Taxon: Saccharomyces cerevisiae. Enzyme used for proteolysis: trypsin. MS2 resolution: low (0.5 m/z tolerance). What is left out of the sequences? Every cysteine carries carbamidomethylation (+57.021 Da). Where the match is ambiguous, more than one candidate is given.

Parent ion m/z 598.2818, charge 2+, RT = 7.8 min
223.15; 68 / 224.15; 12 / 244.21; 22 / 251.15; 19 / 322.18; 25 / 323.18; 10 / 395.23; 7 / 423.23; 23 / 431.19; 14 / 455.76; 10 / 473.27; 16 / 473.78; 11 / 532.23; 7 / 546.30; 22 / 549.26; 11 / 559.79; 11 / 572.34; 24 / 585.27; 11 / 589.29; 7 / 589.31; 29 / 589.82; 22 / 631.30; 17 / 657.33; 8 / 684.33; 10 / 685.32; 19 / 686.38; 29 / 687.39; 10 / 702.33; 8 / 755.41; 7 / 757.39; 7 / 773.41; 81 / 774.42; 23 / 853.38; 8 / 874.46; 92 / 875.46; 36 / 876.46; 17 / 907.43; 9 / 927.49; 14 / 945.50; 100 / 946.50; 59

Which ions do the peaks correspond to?
244.21  y2 +PK
572.34  y5 +NDV
686.38  y6 +N
773.41  y7 +S
874.46  y8 +T
945.50  y9 +A
473.27  y9²⁺
251.15  b2 +SY
322.18  b3 +A
423.23  b4 +T
853.38  b8
755.41  y7-H2O
927.49  y9-H2O
223.15  a2
395.23  a4
589.31  parent-H2O²⁺
687.39  y6 M+1
774.42  y7 M+1
875.46  y8 M+1
946.50  y9 M+1

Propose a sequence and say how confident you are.
SYATSNNDVPK (prob. 0.99)

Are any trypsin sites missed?
It has none.

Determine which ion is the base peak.
The peak at m/z 945.50 is assigned to y9, which represents the last 9 residues (ATSNNDVPK), charge 1+.